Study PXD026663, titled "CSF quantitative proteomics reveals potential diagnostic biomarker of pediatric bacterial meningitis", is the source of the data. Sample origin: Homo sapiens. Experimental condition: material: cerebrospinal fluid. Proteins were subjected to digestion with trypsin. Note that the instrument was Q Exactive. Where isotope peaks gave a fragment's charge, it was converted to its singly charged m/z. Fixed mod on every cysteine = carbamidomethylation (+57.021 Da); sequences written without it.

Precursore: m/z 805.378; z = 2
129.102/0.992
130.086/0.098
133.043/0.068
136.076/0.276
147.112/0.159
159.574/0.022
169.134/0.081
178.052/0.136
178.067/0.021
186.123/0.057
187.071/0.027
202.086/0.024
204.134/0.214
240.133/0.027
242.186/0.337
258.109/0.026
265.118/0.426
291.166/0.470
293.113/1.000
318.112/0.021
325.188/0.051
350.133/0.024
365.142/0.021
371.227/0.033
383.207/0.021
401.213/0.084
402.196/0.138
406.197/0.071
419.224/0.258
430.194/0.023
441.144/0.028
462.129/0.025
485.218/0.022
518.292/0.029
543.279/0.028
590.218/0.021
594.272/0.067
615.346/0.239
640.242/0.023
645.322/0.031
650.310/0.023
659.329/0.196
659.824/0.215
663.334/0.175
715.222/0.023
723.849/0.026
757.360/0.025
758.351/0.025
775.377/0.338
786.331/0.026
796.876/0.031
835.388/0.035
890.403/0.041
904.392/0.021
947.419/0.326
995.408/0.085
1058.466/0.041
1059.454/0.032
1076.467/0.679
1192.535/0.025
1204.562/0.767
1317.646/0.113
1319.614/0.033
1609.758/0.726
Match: YEIKEGDCPVQSGK - 0.99
Modified residues: only the fixed ones
Matched intensity: 92%
Backbone bonds with an ion: 13 of 13
Stretches of unproven order: none
Annotated peaks:
ion	m/z
y1+	147.11
y2+	204.13
y3+	291.17
y4+	419.22
y5+	518.29
y6+	615.35
y7+	775.38
y8+	890.40
y9+	947.42
y10+	1076.47
y11+	1204.56
y12+	1317.65
y12++	659.33
y13++	723.85
b2+	293.11
b3+	406.20
b5+	663.33
b7+	835.39
b8+	995.41
y1-H2O+	129.10
y1-NH3+	130.09
y2-H2O+	186.12
y4-H2O+	401.21
y4-NH3+	402.20
y7-H2O+	757.36
y7-NH3+	758.35
y10-H2O+	1058.47
y11-NH3++	594.27
b5-H2O+	645.32
a2+	265.12
prec+	1609.76
internal EG	187.07
internal IK	242.19
internal PVQ	325.19
internal EIK	371.23
internal KEGD	430.19
internal EGDC	462.13
internal CPVQ	485.22
immonium C(cam)	133.04
immonium Y	136.08
y12++ M+1	659.82